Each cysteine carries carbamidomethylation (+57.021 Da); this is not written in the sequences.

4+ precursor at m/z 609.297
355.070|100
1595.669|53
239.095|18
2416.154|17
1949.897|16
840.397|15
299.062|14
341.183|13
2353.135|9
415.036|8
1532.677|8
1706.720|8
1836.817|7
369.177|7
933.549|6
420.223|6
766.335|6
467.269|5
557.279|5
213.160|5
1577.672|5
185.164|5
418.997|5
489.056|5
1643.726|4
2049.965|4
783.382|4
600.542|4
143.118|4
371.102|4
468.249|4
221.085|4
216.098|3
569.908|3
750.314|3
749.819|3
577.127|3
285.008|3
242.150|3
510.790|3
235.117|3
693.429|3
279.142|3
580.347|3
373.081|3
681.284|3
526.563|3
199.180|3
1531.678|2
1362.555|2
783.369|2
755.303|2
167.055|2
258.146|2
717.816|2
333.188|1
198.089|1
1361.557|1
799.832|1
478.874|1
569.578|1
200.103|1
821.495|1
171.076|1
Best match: QSGIVLLQPHGM[+15.9949]EGMGPEHSSAR (prob. 0.50); QSGIVLLQPHGMEGM[+15.9949]GPEHSSAR (prob. 0.45)
Species: Trichoplusia ni; Neutral mass: 2433.159 Da
Interpreted peaks for the leading candidate: 333.188 [y3], 420.223 [y4], 557.279 [y5], 279.142 [y5++], 783.369 [y7], 840.397 [y8], 1361.557 [y13], 681.284 [y13++], 749.819 [y14++], 1595.669 [y15], 1836.817 [y17], 1949.897 [y18], 216.098 [b2], 717.816 [y14-CH4SO++], 1531.678 [y15-CH4SO], 1577.672 [y15-H2O], 198.089 [b2-H2O], 369.177 [b4-NH3], 468.249 [b5-NH3], 580.347 [b6-H2O], 693.429 [b7-H2O], 821.495 [b8-H2O], 258.146 [int(SGI)], 750.314 [y14++ 13C]

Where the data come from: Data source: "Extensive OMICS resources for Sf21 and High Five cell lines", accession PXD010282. The study's record names Spodoptera frugiperda and Trichoplusia ni. Conditions of this sample: strain: High Five; material: cells; extract: tryptic peptides, high pH reversed-phase prefractionated; method: MaxQuant Andromeda peak list, HCD FTMS. The digest was prepared with trypsin. Fragment m/z values are singly charged equivalents where a charge could be assigned, and as recorded otherwise.